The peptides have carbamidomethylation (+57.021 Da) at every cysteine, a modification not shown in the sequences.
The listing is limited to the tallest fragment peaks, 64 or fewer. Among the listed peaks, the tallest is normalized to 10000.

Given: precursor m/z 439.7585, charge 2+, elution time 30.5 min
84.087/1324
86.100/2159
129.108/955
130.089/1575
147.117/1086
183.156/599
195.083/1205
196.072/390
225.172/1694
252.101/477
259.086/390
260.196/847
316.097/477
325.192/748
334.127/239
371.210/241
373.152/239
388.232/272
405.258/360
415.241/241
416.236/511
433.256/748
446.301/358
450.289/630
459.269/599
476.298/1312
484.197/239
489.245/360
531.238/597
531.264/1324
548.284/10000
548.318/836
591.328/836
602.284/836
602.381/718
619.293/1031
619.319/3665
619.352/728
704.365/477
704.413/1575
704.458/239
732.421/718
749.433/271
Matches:
#1 RLYDAIK	55%
Fragment assignments: 260.196 (y2) | 433.256 (b3) | 548.284 (b4) | 619.319 (b5) | 130.089 (y1-NH3) | 415.241 (b3-H2O) | 416.236 (b3-NH3) | 531.264 (b4-NH3) | 602.284 (b5-NH3) | 405.258 (a3) | 591.328 (a5)

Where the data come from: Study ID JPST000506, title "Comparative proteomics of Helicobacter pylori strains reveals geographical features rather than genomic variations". Sample conditions: organism: Helicobacter pylori. Peptides were generated by digestion with trypsin.